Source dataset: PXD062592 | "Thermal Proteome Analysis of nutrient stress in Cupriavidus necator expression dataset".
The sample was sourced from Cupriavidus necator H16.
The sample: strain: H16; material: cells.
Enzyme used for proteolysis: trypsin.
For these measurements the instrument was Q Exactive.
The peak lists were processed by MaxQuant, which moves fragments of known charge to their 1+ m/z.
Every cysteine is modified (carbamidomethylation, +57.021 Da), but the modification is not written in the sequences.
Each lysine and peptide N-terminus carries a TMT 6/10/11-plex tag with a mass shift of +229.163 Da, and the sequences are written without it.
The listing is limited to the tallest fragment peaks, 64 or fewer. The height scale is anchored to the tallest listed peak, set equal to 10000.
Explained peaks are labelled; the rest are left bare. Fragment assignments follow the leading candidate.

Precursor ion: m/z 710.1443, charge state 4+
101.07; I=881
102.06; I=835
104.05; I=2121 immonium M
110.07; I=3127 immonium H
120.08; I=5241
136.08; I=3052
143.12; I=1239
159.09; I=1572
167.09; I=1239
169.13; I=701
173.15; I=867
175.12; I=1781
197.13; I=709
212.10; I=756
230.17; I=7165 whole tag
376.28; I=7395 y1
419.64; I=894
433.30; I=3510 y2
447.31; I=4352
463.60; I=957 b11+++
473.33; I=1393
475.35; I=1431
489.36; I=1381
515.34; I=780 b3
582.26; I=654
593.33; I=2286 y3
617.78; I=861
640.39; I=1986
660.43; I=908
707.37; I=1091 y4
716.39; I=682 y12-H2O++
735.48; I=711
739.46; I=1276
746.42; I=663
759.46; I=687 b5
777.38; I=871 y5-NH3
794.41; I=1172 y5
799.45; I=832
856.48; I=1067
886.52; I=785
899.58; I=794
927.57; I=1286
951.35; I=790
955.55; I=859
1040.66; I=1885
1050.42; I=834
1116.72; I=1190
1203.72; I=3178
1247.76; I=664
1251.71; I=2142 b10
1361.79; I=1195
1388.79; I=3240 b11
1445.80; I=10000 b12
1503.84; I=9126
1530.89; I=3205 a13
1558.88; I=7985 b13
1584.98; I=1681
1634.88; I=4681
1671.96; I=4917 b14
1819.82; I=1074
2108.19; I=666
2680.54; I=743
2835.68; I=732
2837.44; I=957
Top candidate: VVSMLAGHLNHGLLLAGMSNCGK (prob. 0.90)
PTMs: only the fixed ones
Elemental formula: C117[13C]8H211N33[15N]2O33S3
Intensity explained: 47%
Protein: Beta-hexosaminidase (nagZ, Q0K8N8)
Protein's organism: Cupriavidus necator
Residues the ladder does not order: V1-S3, M4-L5, A6-N10, L15-M18